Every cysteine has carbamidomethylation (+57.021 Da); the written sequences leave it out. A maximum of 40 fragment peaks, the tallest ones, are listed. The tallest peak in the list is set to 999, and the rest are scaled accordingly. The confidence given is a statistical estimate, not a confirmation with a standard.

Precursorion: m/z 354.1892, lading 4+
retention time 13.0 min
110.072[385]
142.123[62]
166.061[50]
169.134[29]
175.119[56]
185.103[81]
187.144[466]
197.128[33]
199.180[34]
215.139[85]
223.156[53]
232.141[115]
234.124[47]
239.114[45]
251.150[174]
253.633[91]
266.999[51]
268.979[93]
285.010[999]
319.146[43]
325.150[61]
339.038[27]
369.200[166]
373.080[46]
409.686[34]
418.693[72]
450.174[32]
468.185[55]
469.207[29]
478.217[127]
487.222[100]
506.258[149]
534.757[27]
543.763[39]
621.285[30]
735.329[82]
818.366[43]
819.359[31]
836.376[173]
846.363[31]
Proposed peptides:
- LTILHTNDHHGR	99%
Modified residues: none
Calculated monoisotopic mass: 1412.7273 Da
Error: +0.3 ppm
Bond coverage: 10 of 11
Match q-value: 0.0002
Organism: Vibrio cholerae
Observed mass: 1412.728 Da
Residues whose order the peaks leave open: L1-T2
Ions assigned: 175.119 -> y1 +R | 232.141 -> y2 +G | 369.200 -> y3 +H | 185.103 -> y3^2+ | 506.258 -> y4 +H | 253.633 -> y4^2+ | 621.285 -> y5 +D | 735.329 -> y6 +N | 836.376 -> y7 +T | 418.693 -> y7^2+ | 487.222 -> y8^2+ +H | 325.150 -> y8^3+ | 543.763 -> y9^2+ +L | 215.139 -> b2 +LT | 818.366 -> y7-H2O | 409.686 -> y7-H2O^2+ | 478.217 -> y8-H2O^2+ | 534.757 -> y9-H2O^2+ | 197.128 -> b2-H2O | 187.144 -> a2 | 223.156 -> internal LH-CO | 239.114 -> internal HT | 251.150 -> internal LH | 468.185 -> internal HTND | 110.072 -> imm(H)

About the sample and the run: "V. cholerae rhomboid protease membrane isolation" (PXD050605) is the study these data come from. In terms of species, the sample is from Vibrio cholerae O1 biovar El Tor str. N16961. Cells lysed by French Press, membranes pelleted by ultracentrifugation, SDS-PAGE gel cut into 10 bands, in-gel trypsin digestion, nanoLC-MS/MS on Orbitrap Fusion Lumos, data-dependent acquisition. Recorded for this sample: strain: N16961; material: membrane fraction; fraction: gel band 10. Digest: trypsin. The instrument was Orbitrap Fusion Lumos.